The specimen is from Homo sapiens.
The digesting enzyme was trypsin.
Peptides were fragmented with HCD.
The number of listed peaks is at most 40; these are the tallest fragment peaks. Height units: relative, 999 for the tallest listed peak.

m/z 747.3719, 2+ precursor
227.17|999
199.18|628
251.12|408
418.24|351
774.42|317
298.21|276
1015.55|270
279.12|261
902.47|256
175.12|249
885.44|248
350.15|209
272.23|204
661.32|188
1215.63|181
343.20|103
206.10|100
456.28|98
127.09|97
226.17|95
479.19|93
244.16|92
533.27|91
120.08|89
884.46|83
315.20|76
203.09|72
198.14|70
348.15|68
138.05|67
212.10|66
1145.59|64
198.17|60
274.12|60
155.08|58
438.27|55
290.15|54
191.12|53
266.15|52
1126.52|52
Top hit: MFAEIQIQDKDR
P(correct): 99%
Modified residues: none; Formula: C64H104N18O21S; Precursor mass error: -3.5 ppm; Explained intensity: 49%; Protein's organism: Homo sapiens; Measured neutral mass: 1492.729 Da; Order not fixed by the main ion series: M1-F2
Ion assignments:
227.17|999 = none
199.18|628 = none
251.12|408 = a2
418.24|351 = y3
774.42|317 = y6
298.21|276 = none
1015.55|270 = y8
279.12|261 = b2
902.47|256 = y7
175.12|249 = y1
885.44|248 = y7-NH3
350.15|209 = b3
272.23|204 = none
661.32|188 = y5
1215.63|181 = y10
343.20|103 = none
206.10|100 = none
456.28|98 = none
127.09|97 = none
226.17|95 = none
479.19|93 = b4
244.16|92 = none
533.27|91 = y4
120.08|89 = F immonium
884.46|83 = y7-H2O
315.20|76 = none
203.09|72 = none
198.14|70 = none
348.15|68 = int. FAE
138.05|67 = none
212.10|66 = none
1145.59|64 = none
198.17|60 = none
274.12|60 = none
155.08|58 = none
438.27|55 = none
290.15|54 = y2
191.12|53 = none
266.15|52 = none
1126.52|52 = none